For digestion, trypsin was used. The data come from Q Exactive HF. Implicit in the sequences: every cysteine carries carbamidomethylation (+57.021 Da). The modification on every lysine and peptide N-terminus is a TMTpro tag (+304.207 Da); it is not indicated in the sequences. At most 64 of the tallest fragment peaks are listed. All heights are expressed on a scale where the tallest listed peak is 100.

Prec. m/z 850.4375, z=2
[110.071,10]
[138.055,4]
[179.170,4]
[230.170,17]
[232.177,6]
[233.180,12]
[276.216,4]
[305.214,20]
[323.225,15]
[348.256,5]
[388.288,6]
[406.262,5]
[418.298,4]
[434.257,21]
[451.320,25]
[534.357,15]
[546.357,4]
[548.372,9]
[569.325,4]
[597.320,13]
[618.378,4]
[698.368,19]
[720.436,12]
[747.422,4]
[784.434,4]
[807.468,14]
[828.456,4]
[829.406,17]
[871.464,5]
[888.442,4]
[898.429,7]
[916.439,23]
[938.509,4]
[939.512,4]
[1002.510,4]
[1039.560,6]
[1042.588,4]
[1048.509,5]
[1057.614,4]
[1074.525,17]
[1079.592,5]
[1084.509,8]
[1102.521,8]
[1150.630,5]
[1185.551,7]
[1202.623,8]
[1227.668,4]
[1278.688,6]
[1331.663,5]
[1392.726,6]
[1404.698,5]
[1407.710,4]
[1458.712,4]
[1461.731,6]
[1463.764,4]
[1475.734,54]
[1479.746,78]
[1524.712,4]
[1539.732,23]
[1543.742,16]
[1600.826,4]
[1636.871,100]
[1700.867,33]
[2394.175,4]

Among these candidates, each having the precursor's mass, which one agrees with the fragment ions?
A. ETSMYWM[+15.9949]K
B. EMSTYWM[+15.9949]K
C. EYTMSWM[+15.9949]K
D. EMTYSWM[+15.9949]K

Answer: C (EYTMSWM[+15.9949]K). The b and y ions that match come to 5 for A, 5 for B, 10 for C and 7 for D.

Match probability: 99%
Peak labels: whole tag (305.214), a1 (406.262), b1 (434.257), y1 (451.320), y2-CH4SO (534.357), a2 (569.325), b2 (597.320), b3 (698.368), y3-CH4SO (720.436), y3 (784.434), y4-CH4SO (807.468), b4 (829.406), y4 (871.464), a5 (888.442), b5-H2O (898.429), b5 (916.439), y5-CH4SO (938.509), y5-CH4SO isotope (939.512), y5 (1002.510), y6-CH4SO (1039.560), a6 (1074.525), b6-H2O (1084.509), b6 (1102.521), b7-CH4SO (1185.551), y7-CH4SO (1202.623)